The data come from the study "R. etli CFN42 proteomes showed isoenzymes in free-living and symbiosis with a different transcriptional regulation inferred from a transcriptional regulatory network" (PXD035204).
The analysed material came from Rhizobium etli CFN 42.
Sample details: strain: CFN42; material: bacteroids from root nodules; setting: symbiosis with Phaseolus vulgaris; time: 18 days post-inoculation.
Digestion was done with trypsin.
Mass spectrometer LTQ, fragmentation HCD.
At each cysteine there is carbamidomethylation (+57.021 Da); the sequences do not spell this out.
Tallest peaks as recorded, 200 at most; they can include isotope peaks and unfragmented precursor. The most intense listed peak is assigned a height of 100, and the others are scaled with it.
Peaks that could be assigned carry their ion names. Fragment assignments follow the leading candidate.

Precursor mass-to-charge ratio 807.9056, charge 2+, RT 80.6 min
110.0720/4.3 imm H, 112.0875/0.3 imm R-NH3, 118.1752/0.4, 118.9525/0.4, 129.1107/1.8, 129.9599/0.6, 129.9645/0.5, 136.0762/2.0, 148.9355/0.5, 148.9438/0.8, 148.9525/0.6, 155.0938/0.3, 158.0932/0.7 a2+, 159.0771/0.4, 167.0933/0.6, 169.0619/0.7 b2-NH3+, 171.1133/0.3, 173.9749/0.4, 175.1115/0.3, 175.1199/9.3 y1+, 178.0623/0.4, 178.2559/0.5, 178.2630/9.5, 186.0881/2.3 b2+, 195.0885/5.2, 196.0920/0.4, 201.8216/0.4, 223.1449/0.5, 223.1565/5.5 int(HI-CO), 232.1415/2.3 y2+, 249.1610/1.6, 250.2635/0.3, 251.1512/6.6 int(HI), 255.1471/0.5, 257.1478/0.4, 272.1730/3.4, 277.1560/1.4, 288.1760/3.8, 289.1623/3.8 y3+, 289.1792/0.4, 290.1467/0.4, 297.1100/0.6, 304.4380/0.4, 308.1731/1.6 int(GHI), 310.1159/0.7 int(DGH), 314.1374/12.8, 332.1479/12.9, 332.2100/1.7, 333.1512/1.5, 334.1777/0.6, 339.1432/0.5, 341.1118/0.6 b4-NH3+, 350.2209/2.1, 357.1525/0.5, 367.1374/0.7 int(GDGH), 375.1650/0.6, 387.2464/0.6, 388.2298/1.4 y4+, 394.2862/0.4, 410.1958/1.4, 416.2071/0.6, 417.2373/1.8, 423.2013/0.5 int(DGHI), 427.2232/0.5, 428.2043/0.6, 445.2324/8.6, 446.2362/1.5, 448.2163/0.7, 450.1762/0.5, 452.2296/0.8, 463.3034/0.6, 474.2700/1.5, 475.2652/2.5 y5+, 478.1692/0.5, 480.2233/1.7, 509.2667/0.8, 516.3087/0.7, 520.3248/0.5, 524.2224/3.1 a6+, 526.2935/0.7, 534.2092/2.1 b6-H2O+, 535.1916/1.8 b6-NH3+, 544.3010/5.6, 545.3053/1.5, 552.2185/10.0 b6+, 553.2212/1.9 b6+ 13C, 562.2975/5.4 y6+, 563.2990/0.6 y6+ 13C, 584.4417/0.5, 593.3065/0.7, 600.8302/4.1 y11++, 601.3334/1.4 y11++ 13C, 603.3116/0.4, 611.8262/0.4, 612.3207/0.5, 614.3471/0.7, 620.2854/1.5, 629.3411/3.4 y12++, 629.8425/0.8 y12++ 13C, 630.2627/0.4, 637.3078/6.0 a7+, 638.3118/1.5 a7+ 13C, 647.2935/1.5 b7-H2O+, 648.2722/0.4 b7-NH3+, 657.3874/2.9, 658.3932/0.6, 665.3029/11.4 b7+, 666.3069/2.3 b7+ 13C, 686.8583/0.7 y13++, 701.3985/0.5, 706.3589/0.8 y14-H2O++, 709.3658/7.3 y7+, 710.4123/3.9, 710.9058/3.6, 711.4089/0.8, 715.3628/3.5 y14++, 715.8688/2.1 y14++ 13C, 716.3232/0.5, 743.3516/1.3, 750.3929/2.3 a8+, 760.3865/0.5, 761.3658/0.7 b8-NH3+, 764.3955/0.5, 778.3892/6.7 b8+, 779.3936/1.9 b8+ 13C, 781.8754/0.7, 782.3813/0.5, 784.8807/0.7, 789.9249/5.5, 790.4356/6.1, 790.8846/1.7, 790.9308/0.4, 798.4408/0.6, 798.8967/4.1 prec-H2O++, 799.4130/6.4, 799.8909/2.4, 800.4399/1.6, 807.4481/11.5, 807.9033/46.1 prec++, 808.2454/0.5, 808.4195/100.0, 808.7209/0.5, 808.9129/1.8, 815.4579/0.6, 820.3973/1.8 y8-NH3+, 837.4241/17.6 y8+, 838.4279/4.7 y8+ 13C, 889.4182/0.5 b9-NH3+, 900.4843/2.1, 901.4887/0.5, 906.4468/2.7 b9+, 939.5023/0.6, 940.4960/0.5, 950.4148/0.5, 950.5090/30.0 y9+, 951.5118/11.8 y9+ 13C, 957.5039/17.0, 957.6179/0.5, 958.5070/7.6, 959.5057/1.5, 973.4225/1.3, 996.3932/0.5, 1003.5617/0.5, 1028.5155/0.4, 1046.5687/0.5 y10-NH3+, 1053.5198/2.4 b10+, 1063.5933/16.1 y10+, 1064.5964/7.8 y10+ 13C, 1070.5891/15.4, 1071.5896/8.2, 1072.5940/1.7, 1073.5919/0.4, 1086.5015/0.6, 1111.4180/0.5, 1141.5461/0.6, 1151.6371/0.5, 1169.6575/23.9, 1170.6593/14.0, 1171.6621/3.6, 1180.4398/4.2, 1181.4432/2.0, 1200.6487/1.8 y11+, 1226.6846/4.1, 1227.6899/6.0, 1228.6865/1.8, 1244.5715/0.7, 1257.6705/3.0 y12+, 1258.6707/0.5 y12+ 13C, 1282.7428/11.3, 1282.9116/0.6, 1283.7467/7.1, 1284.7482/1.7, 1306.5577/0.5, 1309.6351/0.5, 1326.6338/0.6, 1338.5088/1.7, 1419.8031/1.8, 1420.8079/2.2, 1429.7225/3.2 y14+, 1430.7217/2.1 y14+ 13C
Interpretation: GQGDGHIIQFSSVGGR
How sure: 0.99
PTMs: none; Molecular formula: C68H107N23O23; Monoisotopic mass: 1613.7910 Da; Share of listed intensity explained: 41%; Cleavages seen: 14 of 15; Observed mass: 1613.797 Da; Residues whose order the peaks leave open: G1-Q2
Apparently also in the isolation window: GHHIVLGTPVEIADR (2+), giving b2+ 195.0885, y2+ 290.1467, b3+ 332.1479, b4+ 445.2324, y4+ 474.2700, b5+ 544.3010, y5+ 603.3116, b6+ 657.3874, b8+ 815.4579, y8+ 900.4843, y9+ 957.5039, y10+ 1070.5891, y11+ 1169.6575, y12+ 1282.7428, y13+ 1419.8031